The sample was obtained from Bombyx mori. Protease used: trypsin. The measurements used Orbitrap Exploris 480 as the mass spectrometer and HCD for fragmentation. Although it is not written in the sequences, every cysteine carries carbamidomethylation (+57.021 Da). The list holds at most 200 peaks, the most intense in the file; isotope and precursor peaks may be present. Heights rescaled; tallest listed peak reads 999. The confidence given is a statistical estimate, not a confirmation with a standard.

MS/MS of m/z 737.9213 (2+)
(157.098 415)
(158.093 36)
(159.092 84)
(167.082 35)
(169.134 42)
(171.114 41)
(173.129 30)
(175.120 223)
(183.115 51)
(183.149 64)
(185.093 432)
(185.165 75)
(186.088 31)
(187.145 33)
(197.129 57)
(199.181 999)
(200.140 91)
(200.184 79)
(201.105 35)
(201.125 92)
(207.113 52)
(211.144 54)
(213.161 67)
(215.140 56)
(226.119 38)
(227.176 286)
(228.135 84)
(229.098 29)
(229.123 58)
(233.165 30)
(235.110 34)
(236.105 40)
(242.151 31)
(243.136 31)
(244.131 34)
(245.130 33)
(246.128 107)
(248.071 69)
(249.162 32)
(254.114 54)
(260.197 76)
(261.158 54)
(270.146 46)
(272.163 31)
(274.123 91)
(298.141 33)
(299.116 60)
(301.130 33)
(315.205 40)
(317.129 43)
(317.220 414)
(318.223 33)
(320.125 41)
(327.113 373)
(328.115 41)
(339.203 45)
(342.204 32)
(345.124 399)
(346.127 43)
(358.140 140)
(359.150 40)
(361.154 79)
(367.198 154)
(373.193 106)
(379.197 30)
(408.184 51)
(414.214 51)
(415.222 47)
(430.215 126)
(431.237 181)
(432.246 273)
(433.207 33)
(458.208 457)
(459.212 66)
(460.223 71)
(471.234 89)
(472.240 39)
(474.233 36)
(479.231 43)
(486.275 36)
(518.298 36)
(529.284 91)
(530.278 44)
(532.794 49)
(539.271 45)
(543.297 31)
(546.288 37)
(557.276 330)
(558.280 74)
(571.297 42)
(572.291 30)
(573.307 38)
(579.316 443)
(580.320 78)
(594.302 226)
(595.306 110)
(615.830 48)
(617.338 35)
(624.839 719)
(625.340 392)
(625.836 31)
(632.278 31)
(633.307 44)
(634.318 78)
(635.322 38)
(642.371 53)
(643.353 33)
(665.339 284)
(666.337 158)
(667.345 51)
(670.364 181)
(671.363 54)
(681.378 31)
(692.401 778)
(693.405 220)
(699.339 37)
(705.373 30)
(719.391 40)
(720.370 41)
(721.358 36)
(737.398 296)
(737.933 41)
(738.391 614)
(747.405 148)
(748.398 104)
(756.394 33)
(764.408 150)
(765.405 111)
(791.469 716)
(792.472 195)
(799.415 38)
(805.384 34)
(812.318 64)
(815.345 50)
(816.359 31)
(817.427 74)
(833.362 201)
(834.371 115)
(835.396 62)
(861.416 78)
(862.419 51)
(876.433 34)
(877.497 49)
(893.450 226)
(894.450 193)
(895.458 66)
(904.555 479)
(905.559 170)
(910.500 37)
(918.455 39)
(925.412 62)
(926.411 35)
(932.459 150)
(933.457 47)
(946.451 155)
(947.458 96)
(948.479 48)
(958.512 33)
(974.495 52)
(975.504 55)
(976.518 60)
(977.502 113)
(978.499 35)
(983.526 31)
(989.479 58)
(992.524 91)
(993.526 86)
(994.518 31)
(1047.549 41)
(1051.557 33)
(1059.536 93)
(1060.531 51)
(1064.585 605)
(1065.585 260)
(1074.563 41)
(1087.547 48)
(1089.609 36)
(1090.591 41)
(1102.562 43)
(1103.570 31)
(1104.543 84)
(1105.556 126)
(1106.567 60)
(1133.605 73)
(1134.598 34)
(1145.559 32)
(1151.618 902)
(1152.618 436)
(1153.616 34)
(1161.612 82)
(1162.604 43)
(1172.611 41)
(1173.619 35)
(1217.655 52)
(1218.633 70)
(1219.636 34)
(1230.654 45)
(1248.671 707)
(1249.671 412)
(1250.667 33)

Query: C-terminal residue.
K = lysine.

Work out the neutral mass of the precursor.
The expression (m/z − 1.00728) × 2 evaluates to 1473.828 Da.

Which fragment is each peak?
m/z 199.181: a2
m/z 1151.618: y10
m/z 692.401: y6
m/z 624.839: y11 2+
m/z 791.469: y7
m/z 1248.671: y11
m/z 1064.585: y9
m/z 904.555: y8
m/z 458.208: internal LPSC
m/z 579.316: y5
m/z 1152.618: y10 isotope
m/z 185.093: internal PS
m/z 157.098: internal PS-CO
m/z 317.220: y3
m/z 1249.671: y11 isotope
m/z 345.124: internal PSC
m/z 625.340: y11 2+ isotope
m/z 327.113: internal PSC-H2O
m/z 557.276: internal PSCLV
m/z 227.176: b2
m/z 432.246: y4
m/z 1065.585: y9 isotope
m/z 693.405: y6 isotope
m/z 792.472: y7 isotope
m/z 670.364: internal PSCLVL
m/z 905.559: y8 isotope
m/z 246.128: internal CL-CO
m/z 373.193: internal CLV
m/z 274.123: internal CL
m/z 361.154: internal SCL
m/z 200.184: a2 isotope
m/z 580.320: y5 isotope
m/z 260.197: y2
m/z 185.165: internal LV-CO
m/z 558.280: internal PSCLV isotope
m/z 1133.605: y10-H2O
m/z 460.223: internal SCLV
m/z 248.071: internal SC
m/z 213.161: internal LV
m/z 459.212: internal LPSC isotope
m/z 183.149: internal LP-CO
m/z 211.144: internal LP
m/z 671.363: internal PSCLVL isotope
m/z 532.794: y9 2+
m/z 615.830: y11-H2O 2+
m/z 1230.654: y11-H2O
m/z 346.127: internal PSC isotope
m/z 571.297: b5
m/z 320.125: internal FDG
m/z 1047.549: y9-NH3
m/z 328.115: internal PSC-H2O isotope
m/z 171.114: internal GL
m/z 486.275: internal CLVL
m/z 167.082: internal PS-H2O
m/z 1153.616: y10 2nd isotope
m/z 1250.667: y11 2nd isotope
m/z 318.223: y3 isotope
m/z 433.207: internal LFDG
m/z 543.297: a5
m/z 681.378: y12 2+

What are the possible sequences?
LLPSCLVLFDGLK (near certain)
Probably mixed in: DKNIYLPMELVEVAYGQAR (3+), giving y1 175.120, b2 244.131, y4 431.237, y5 594.302, b5 634.318, y6 665.339, b6 747.405, y7 764.408, y8 893.450, b8 975.504, y9 992.524, b9 1104.543